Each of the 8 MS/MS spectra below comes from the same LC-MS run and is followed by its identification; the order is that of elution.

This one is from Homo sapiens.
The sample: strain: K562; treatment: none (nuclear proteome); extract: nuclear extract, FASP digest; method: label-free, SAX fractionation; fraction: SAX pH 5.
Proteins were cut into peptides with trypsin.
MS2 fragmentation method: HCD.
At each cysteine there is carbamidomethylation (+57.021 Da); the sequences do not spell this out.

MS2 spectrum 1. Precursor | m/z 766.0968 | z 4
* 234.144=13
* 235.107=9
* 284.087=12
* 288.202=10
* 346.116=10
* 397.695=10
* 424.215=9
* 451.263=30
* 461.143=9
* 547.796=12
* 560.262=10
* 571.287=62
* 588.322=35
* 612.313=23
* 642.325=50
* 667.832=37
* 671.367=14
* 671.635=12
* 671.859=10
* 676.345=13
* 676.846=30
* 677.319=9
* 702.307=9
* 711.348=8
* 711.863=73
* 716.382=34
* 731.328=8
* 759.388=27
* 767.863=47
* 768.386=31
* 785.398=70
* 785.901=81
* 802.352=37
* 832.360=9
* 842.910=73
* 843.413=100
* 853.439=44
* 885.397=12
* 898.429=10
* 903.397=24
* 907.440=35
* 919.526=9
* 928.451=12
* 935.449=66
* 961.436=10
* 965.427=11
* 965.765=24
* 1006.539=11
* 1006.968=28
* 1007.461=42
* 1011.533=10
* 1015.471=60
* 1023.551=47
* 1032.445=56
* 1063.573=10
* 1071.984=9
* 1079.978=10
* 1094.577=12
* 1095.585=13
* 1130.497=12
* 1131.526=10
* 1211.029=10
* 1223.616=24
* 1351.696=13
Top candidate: APPGTFACTECGQDFAQEAGLHQHYIR (prob. 95%) or PAPGTFACTECGQDFAQEAGLHQHYIR (prob. 5%)
The peaks leave doubt about the order of one residue pair.
Organism: Homo sapiens
Fragment ions for the first candidate:
| m/z | ion |
|---|---|
| 288.202 | y2 |
| 346.116 | int(CGQ) |
| 424.215 | b5 |
| 451.263 | y3 |
| 461.143 | int(CGQD) |
| 547.796 | y9 2+ |
| 571.287 | b6 |
| 588.322 | y4 |
| 612.313 | y10 2+ |
| 642.325 | b7 |
| 667.832 | y11-NH3 2+ |
| 676.345 | y11 2+ |
| 677.319 | y17 3+ |
| 711.863 | y12 2+ |
| 716.382 | y5 |
| 785.398 | y13 2+ |
| 785.901 | y13 2+ isotope |
| 802.352 | b8 |
| 842.910 | y14 2+ |
| 843.413 | y14 2+ isotope |
| 853.439 | y6 |
| 885.397 | b9-H2O |
| 898.429 | y15-NH3 2+ |
| 903.397 | b9 |
| 935.449 | y16 2+ |
| 1006.968 | y17-NH3 2+ |
| 1015.471 | y17 2+ |
| 1023.551 | y8 |
| 1032.445 | b10 |
| 1079.978 | y18 2+ |
| 1094.577 | y9 |
| 1095.585 | y9 isotope |
| 1130.497 | y19 2+ |
| 1223.616 | y10 |
| 1351.696 | y11 |

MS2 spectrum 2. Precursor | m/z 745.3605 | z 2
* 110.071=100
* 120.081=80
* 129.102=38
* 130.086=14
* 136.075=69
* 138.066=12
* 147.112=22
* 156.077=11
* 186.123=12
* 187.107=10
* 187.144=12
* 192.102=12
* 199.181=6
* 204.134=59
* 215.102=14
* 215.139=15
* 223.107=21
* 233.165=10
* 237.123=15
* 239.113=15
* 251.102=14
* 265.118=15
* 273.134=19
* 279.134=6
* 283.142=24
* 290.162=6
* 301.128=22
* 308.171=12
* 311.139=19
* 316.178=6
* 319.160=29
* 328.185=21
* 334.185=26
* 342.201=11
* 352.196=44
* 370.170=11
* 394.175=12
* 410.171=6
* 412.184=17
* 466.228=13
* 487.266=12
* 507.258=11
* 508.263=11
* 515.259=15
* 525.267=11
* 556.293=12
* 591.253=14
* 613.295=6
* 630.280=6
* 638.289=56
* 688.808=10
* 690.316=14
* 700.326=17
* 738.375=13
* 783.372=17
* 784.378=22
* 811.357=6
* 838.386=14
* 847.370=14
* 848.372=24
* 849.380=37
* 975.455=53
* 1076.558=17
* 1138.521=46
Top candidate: LTHYFQSFFN(+0.98)GK (prob. 99%)
Organism: Homo sapiens
Fragment ions:
| m/z | ion |
|---|---|
| 110.071 | Imm-H |
| 120.081 | Imm-F |
| 129.102 | y1-H2O |
| 130.086 | y1-NH3 |
| 136.075 | Imm-Y |
| 147.112 | y1 |
| 186.123 | y2-H2O |
| 187.107 | y2-NH3 |
| 187.144 | a2 |
| 204.134 | y2 |
| 215.139 | b2 |
| 239.113 | int(TH) |
| 273.134 | int(HY-CO) |
| 283.142 | int(YF-CO) |
| 301.128 | int(HY) |
| 311.139 | int(YF) |
| 319.160 | y3 |
| 334.185 | b3-H2O |
| 352.196 | b3 |
| 410.171 | int(FFN(+0.98)) |
| 466.228 | y4 |
| 487.266 | a4 |
| 515.259 | b4 |
| 613.295 | y5 |
| 638.289 | y10 2+ |
| 688.808 | y11 2+ |
| 700.326 | y6 |
| 811.357 | y7-NH3 |
| 975.455 | y8 |
| 1138.521 | y9 |

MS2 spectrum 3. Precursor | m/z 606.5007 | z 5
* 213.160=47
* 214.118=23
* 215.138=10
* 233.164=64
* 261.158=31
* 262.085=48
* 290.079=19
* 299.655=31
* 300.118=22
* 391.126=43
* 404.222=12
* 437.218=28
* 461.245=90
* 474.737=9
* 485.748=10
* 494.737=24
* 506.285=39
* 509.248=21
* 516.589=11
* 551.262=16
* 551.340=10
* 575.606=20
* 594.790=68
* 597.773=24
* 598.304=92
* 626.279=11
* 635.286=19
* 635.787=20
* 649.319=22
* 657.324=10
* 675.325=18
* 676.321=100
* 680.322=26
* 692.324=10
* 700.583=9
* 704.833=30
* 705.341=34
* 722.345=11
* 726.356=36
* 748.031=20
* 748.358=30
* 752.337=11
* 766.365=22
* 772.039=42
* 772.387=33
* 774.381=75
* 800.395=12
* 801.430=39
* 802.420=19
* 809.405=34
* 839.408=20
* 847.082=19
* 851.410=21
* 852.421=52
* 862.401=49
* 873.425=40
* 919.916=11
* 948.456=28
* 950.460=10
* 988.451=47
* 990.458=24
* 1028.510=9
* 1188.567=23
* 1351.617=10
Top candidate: VITCEIAWHNKEPVYSLDFQHGTAGR (prob. 99%)
Organism: Homo sapiens
Fragment ions:
| m/z | ion |
|---|---|
| 213.160 | b2 |
| 215.138 | int(IT) |
| 262.085 | int(TC) |
| 290.079 | int(CE) |
| 299.655 | y6 2+ |
| 391.126 | int(TCE) |
| 404.222 | y4 |
| 437.218 | y8 2+ |
| 461.245 | y5 |
| 494.737 | y9 2+ |
| 509.248 | int(HNKE) |
| 516.589 | y14 3+ |
| 594.790 | y11 2+ |
| 598.304 | y6 |
| 676.321 | y12 2+ |
| 726.356 | y7 |
| 748.031 | y19 3+ |
| 774.381 | y14 2+ |
| 809.405 | y21 3+ |
| 839.408 | b14 2+ |
| 852.421 | y22 3+ |
| 873.425 | y8 |
| 988.451 | y9 |
| 1028.510 | y18 2+ |
| 1188.567 | y11 |
| 1351.617 | y12 |

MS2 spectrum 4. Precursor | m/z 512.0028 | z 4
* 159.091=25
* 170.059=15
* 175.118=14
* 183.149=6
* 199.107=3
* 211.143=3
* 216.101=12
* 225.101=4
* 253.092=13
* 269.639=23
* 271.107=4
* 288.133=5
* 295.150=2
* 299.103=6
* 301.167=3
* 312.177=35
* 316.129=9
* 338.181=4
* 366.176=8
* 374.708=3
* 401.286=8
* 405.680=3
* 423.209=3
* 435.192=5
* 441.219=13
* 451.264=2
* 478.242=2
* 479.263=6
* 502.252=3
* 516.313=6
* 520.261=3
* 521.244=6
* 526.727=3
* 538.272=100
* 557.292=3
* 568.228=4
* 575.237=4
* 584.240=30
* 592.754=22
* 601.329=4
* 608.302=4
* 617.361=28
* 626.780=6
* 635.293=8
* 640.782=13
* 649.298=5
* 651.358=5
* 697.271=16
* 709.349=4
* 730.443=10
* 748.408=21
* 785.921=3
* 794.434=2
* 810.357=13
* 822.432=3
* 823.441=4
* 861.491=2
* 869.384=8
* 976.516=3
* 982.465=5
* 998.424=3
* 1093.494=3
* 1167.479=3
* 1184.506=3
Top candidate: WECTELIHDIPLPEHR (prob. 99%)
Organism: Homo sapiens
Fragment ions:
| m/z | ion |
|---|---|
| 159.091 | Imm-W |
| 175.118 | y1 |
| 183.149 | int(IP-CO) |
| 211.143 | int(IP) |
| 253.092 | int(HD) |
| 269.639 | y4 2+ |
| 288.133 | a2 |
| 295.150 | y2-NH3 |
| 312.177 | y2 |
| 316.129 | b2 |
| 366.176 | int(IHD) |
| 374.708 | y6 2+ |
| 423.209 | y3-H2O |
| 441.219 | y3 |
| 479.263 | int(LIHD) |
| 520.261 | y4-H2O |
| 521.244 | y4-NH3 |
| 538.272 | y4 |
| 557.292 | y9 2+ |
| 592.754 | b9 2+ |
| 649.298 | b10 2+ |
| 651.358 | y5 |
| 748.408 | y6 |
| 861.491 | y7 |
| 976.516 | y8 |
| 1184.506 | b9 |

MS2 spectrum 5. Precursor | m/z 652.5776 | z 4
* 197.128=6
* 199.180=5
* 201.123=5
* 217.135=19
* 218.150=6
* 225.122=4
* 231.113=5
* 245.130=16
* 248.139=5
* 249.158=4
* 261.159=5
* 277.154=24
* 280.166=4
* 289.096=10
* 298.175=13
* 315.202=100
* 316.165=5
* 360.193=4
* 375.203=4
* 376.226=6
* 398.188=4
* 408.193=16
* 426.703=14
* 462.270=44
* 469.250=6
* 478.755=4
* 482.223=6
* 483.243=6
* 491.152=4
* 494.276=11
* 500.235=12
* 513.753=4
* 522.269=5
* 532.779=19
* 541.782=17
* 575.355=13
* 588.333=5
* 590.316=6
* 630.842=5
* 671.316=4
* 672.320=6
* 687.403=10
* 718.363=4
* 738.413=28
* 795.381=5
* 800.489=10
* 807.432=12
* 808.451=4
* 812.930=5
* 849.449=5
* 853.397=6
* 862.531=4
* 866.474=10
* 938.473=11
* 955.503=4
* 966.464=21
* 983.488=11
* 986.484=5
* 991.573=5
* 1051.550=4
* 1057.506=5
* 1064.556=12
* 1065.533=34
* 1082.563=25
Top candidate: QFASLEHGIVPVTSDCQYLFPAK (prob. 90%)
Organism: Homo sapiens
Fragment ions:
| m/z | ion |
|---|---|
| 197.128 | int(VP) |
| 201.123 | y2-NH3 |
| 218.150 | y2 |
| 248.139 | a2 |
| 249.158 | int(YL-CO) |
| 261.159 | int(LF) |
| 277.154 | int(YL) |
| 289.096 | int(CQ) |
| 298.175 | y3-NH3 |
| 315.202 | y3 |
| 316.165 | int(FPA) |
| 398.188 | b7-H2O 2+ |
| 426.703 | b8-H2O 2+ |
| 462.270 | y4 |
| 483.243 | b9-H2O 2+ |
| 491.152 | int(SDCQ) |
| 500.235 | int(PVTSD) |
| 513.753 | y8 2+ |
| 532.779 | b10-H2O 2+ |
| 541.782 | b10 2+ |
| 575.355 | y5 |
| 590.316 | b11 2+ |
| 630.842 | b12-H2O 2+ |
| 738.413 | y6 |
| 795.381 | b7-H2O |
| 849.449 | y7-NH3 |
| 866.474 | y7 |
| 966.464 | b9-NH3 |
| 983.488 | b9 |
| 1064.556 | b10-H2O |
| 1065.533 | b10-NH3 |
| 1082.563 | b10 |

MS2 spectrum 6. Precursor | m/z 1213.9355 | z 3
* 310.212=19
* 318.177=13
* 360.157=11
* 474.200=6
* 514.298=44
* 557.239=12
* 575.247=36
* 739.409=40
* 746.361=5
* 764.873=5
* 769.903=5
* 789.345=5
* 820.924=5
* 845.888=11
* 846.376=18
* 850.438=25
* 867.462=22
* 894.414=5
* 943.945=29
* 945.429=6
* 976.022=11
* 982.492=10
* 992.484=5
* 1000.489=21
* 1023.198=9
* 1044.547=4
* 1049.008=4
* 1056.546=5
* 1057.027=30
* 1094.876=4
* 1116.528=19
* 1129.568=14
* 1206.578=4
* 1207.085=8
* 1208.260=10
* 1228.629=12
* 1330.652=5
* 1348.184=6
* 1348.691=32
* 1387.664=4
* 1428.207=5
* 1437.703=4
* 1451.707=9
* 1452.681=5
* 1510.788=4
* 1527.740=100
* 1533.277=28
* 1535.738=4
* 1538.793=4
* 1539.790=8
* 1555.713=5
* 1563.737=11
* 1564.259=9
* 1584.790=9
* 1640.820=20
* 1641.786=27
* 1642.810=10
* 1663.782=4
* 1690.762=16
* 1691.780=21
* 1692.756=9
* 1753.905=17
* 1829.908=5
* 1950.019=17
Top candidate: DMLNTPLCPSHSSLHPVLLPSDVFDQPQPVGNK (prob. 99%)
Organism: Homo sapiens
Fragment ions:
| m/z | ion |
|---|---|
| 310.212 | int(PVL) |
| 318.177 | y3 |
| 360.157 | b3 |
| 474.200 | b4 |
| 514.298 | y5 |
| 557.239 | b5-H2O |
| 575.247 | b5 |
| 739.409 | y7 |
| 820.924 | y15 2+ |
| 845.888 | b15 2+ |
| 850.438 | y8-NH3 |
| 867.462 | y8 |
| 894.414 | b16 2+ |
| 943.945 | b17 2+ |
| 982.492 | y9 |
| 1000.489 | b18 2+ |
| 1057.027 | b19 2+ |
| 1129.568 | y10 |
| 1206.578 | b22 2+ |
| 1207.085 | b22 2+ isotope |
| 1208.260 | precursor-NH3 3+ |
| 1228.629 | y11 |
| 1348.184 | y25 2+ |
| 1428.207 | y26 2+ |
| 1527.740 | y14 |
| 1533.277 | y28 2+ |
| 1563.737 | b28 2+ |
| 1640.820 | y15 |
| 1690.762 | b15 |
| 1753.905 | y16 |
| 1950.019 | y18 |

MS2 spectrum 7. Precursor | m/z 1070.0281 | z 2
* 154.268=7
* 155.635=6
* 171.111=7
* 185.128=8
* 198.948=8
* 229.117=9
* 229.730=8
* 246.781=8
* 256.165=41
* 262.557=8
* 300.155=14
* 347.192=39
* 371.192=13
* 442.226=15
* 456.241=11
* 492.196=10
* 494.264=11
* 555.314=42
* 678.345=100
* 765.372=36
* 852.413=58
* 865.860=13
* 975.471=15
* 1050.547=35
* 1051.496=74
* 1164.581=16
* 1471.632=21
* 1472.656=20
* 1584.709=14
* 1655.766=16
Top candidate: IAAVEALCM(+15.99)LAQSSPSFAEK (prob. 99%)
Organism: Homo sapiens
Fragment ions:
| m/z | ion |
|---|---|
| 171.111 | int(AV) |
| 185.128 | b2 |
| 229.117 | int(VE) |
| 256.165 | b3 |
| 300.155 | int(AVE) |
| 347.192 | y3 |
| 371.192 | int(AAVE) |
| 492.196 | int(ALCM(+15.99)) |
| 494.264 | y4 |
| 555.314 | b6 |
| 678.345 | y6 |
| 765.372 | y7 |
| 852.413 | y8 |
| 975.471 | b9 |
| 1051.496 | y10 |
| 1164.581 | y11 |
| 1471.632 | y13 |
| 1584.709 | y14 |
| 1655.766 | y15 |

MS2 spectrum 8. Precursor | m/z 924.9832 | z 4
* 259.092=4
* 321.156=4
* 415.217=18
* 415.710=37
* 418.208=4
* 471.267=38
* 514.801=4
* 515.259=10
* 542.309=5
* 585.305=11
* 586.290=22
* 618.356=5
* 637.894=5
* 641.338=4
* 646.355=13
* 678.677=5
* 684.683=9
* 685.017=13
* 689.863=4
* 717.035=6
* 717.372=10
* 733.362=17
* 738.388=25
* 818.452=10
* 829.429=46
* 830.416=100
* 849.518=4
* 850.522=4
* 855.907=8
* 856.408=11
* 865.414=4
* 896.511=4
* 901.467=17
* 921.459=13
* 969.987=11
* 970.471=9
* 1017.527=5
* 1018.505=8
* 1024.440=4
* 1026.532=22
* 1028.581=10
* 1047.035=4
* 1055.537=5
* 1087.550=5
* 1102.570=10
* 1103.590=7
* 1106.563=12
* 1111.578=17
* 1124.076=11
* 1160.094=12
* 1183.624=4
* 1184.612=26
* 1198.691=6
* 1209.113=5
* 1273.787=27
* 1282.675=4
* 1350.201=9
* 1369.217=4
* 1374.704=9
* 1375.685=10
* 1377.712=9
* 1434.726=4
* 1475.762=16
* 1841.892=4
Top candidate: AVPIPPHPIYIPPSMMEHTLPPPPSGLPFN(+0.98)AQPR (prob. 90%)
Organism: Homo sapiens
Fragment ions:
| m/z | ion |
|---|---|
| 415.710 | y7 2+ |
| 471.267 | y4 |
| 542.309 | int(PIPPH) |
| 586.290 | y5 |
| 641.338 | y12 2+ |
| 689.863 | y13 2+ |
| 733.362 | y6 |
| 738.388 | y14 2+ |
| 830.416 | y7 |
| 969.987 | y18-NH3 2+ |
| 1087.550 | y10 |
| 1102.570 | b20-H2O 2+ |
| 1111.578 | b20 2+ |
| 1160.094 | b21 2+ |
| 1184.612 | y11 |
| 1198.691 | b11 |
| 1377.712 | b26 2+ |
| 1475.762 | y14 |